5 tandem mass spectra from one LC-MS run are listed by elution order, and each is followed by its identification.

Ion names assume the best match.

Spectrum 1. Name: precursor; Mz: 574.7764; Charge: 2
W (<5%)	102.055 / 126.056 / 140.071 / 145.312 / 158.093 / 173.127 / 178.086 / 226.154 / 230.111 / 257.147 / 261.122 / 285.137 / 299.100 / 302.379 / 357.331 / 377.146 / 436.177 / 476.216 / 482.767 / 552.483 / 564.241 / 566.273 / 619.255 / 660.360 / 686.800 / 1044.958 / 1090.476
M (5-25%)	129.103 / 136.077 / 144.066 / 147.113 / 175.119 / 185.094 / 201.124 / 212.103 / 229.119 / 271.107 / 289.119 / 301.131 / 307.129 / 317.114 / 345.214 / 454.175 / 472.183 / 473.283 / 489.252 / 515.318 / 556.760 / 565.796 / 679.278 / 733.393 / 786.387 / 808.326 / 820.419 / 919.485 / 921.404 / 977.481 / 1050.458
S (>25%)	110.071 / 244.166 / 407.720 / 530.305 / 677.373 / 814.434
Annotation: 175.12: y1 | 473.28: y4 | 530.31: y5 | 677.37: y6 | 814.43: y7 | 407.72: y7^2 | 489.25: y8^2 | 472.18: b3 | 619.26: b4 | 158.09: y1-17 | 317.11: b2-18 | 454.18: b3-18 | 144.07: a1 | 307.13: a2 | 285.14: internal HF | 301.13: internal YH | 102.06: E immonium | 110.07: H immonium | 136.08: Y immonium
What it could be:
- [+42.0106]-EYHFGQAVR [99%]
Modifications: acetylation on the N-terminus | Share of listed intensity explained: 58% | Measured neutral mass: 1147.538 Da | Residues whose order the peaks leave open: Q6-V8

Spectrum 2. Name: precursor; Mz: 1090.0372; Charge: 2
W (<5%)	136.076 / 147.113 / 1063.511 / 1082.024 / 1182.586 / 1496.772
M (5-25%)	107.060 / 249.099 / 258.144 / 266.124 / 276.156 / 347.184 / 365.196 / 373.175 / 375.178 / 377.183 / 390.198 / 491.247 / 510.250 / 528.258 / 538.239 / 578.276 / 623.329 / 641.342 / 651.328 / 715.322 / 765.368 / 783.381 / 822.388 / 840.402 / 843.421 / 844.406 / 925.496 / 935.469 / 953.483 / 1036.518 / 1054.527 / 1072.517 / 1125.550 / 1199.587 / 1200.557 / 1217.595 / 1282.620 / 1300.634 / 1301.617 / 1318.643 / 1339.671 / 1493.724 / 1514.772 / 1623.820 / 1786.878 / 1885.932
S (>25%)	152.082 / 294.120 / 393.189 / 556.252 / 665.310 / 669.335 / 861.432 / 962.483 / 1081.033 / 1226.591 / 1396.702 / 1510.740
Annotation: 147.11: y1 | 276.16: y2 | 390.20: y3 | 491.25: y4 | 578.28: y5 | 665.31: y6 | 861.43: y8 | 962.48: y9 | 1125.55: y10 | 1226.59: y11 | 1339.67: y12 | 1396.70: y13 | 1510.74: y14 | 1623.82: y15 | 1786.88: y16 | 294.12: b2 | 393.19: b3 | 556.25: b4 | 669.34: b5 | 783.38: b6 | 840.40: b7 | 953.48: b8 | 1054.53: b9 | 1217.60: b10 | 1318.64: b11 | 1514.77: b13 | 258.14: y2-18 | 373.18: y3-17 | 843.42: y8-18 | 844.41: y8-17 | 1493.72: y14-17 | 375.18: b3-18 | 538.24: b4-18 | 651.33: b5-18 | 765.37: b6-18 | 822.39: b7-18 | 935.47: b8-18 | 1036.52: b9-18 | 1199.59: b10-18 | 1200.56: b10-17 | 1300.63: b11-18 | 1301.62: b11-17 | 1496.77: b13-18 | 152.08: a1 | 266.12: a2 | 365.20: a3 | 528.26: a4 | 641.34: a5 | 925.50: a8 | 1081.03: precursor-18^2 | 377.18: internal NVY | 136.08: Y immonium
What it could be:
- [+42.0106]-HNVYINGITYTPVSSTNEK [99%]
Modifications: acetylation on the N-terminus | Share of listed intensity explained: 92% | Measured neutral mass: 2178.060 Da | Residues whose order the peaks leave open: H1-N2, P12-V13

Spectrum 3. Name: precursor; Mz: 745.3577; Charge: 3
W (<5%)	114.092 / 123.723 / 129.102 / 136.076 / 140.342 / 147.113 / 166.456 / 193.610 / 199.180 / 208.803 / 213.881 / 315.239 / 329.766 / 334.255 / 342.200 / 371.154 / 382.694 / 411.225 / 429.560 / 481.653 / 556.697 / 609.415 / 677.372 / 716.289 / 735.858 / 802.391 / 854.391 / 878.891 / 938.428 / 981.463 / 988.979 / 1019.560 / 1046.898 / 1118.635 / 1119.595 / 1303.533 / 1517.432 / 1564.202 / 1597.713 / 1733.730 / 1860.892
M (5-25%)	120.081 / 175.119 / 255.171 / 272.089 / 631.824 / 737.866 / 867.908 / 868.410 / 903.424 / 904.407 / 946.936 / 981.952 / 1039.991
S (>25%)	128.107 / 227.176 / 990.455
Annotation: 175.12: y1 | 677.37: y6 | 631.82: y10^2 | 737.87: y12^2 | 802.39: y13^2 | 867.91: y14^2 | 903.42: y15^2 | 946.94: y16^2 | 990.46: y17^2 | 1039.99: y18^2 | 255.17: b2 | 342.20: b3 | 938.43: y16-17^2 | 981.46: y17-18^2 | 981.95: y17-17^2 | 411.23: b4-18 | 128.11: a1 | 227.18: a2 | 120.08: F immonium | 136.08: Y immonium | 868.41: y14^2 13C
What it could be:
- [+42.0106]-IVSSAMEPDREYHFGQAVR [99%]
Modifications: acetylation on the N-terminus | Share of listed intensity explained: 78% | Measured neutral mass: 2233.051 Da | Residues whose order the peaks leave open: P8-D9, R10-H13, F14-V18

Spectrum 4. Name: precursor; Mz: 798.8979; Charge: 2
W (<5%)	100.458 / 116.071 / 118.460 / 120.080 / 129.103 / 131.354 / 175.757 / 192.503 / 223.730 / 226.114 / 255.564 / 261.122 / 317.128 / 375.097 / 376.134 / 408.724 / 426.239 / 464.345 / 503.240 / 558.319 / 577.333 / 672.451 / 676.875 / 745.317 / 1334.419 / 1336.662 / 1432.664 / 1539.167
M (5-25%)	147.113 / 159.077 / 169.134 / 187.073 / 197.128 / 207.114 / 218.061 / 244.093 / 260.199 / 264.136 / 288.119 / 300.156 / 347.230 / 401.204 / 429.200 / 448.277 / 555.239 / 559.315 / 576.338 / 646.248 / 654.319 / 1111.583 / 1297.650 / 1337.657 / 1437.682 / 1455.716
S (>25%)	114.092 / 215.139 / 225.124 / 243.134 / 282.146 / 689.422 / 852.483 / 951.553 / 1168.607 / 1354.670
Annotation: 147.11: y1 | 260.20: y2 | 347.23: y3 | 448.28: y4 | 576.34: y5 | 689.42: y6 | 852.48: y7 | 951.55: y8 | 1111.58: y9 | 1168.61: y10 | 1297.65: y11 | 1354.67: y12 | 1455.72: y13 | 243.13: b2 | 300.16: b3 | 429.20: b4 | 646.25: b6 | 745.32: b7 | 129.10: y1-18 | 559.32: y5-17 | 1336.66: y12-18 | 225.12: b2-18 | 282.15: b3-18 | 114.09: a1 | 215.14: a2 | 401.20: a4 | 159.08: internal TG | 187.07: internal GE | 218.06: internal GC[+57.0215] | 244.09: internal GEG | 288.12: internal TGE | 317.13: internal GC[+57.0215]V | 1337.66: y12-18 13C
What it could be:
- [+42.0106]-VTGEGC[+57.0215]VYLQTSLK [99%]
Modifications: acetylation on the N-terminus and carbamidomethylation on C6 | Share of listed intensity explained: 84% | Measured neutral mass: 1595.781 Da | Residues whose order the peaks leave open: none

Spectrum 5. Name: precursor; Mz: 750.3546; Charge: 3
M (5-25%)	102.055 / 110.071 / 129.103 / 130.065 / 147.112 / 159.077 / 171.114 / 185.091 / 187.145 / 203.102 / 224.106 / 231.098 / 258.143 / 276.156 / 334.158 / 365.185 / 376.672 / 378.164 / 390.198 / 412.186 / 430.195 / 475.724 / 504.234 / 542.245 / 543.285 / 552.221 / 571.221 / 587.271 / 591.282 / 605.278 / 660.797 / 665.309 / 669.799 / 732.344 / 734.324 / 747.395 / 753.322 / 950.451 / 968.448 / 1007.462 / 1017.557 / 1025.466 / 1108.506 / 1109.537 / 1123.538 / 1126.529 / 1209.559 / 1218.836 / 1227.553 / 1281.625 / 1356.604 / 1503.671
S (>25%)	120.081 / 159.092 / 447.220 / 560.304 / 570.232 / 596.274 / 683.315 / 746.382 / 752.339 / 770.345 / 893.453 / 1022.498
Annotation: 147.11: y1 | 276.16: y2 | 390.20: y3 | 447.22: y4 | 560.30: y5 | 746.38: y6 | 893.45: y7 | 1022.50: y8 | 1123.54: y9 | 570.23: b5 | 683.32: b6 | 770.35: b7 | 968.45: b9 | 1025.47: b10 | 1227.55: b12 | 1356.60: b13 | 1503.67: b14 | 752.34: b14^2 | 129.10: y1-18 | 258.14: y2-18 | 430.20: y4-17 | 365.19: y6-17^2 | 552.22: b5-18 | 665.31: b6-18 | 376.67: b7-18^2 | 475.72: b9-18^2 | 1007.46: b10-18 | 504.23: b10-18^2 | 1108.51: b11-18 | 1209.56: b12-18 | 605.28: b12-18^2 | 669.80: b13-18^2 | 159.08: internal TG | 171.11: internal LG | 185.09: internal SP | 203.10: internal TT | 231.10: internal TE | 378.16: internal TEF | 587.27: internal PTGTTE | 102.06: E immonium | 110.07: H immonium | 120.08: F immonium | 159.09: W immonium
What it could be:
- [+42.0106]-EGFGHLSPTGTTEFWLGNEK [99%]
Modifications: acetylation on the N-terminus | Share of listed intensity explained: 83% | Measured neutral mass: 2248.042 Da | Residues whose order the peaks leave open: E1-H5, P8-T9

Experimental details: Origin (species): Homo sapiens. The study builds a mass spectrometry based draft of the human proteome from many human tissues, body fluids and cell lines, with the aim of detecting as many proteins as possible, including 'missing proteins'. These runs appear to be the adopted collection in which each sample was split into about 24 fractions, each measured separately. The digest was prepared with trypsin. Peptide fragmentation: HCD.